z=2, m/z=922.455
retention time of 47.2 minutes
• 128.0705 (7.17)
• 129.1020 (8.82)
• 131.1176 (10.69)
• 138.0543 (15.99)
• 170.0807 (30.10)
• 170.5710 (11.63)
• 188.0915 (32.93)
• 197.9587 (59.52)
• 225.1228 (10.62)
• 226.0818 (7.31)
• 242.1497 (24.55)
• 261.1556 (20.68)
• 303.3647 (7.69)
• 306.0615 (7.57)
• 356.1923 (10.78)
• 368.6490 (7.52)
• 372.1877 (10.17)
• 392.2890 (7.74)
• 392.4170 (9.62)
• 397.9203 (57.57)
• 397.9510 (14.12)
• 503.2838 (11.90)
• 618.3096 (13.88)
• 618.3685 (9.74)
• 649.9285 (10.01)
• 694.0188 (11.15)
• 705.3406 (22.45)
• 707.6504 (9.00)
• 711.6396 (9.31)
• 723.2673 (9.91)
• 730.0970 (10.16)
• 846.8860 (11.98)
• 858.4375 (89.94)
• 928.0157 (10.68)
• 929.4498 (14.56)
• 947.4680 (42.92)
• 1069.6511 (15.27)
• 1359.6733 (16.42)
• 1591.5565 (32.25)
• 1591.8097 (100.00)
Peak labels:
mz,ion
261.1556,y2
503.2838,y4
618.3096,y5
705.3406,y6
947.4680,y8
1359.6733,y12
242.1497,b2
356.1923,b3
129.1020,y1-H2O
372.1877,y3-H2O
929.4498,y8-H2O
225.1228,b2-NH3
Candidates:
  LQNEGNQIELSDIENK (0.99)
Modifications: none | Monoisotopic mass: 1842.8959 Da | Matched intensity: 25% | Cleavages seen: 8 of 15 | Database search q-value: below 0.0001 | Order taken from the database: L1-Q2, G5-I8, E9-L10, I13-E14, N15-K16

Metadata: The specimen is from Schistosoma mansoni. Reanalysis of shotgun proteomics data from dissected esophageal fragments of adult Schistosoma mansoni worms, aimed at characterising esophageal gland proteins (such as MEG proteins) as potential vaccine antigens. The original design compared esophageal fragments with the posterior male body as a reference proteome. Enzymatic digestion was performed using trypsin. Data acquired on Q Exactive HF.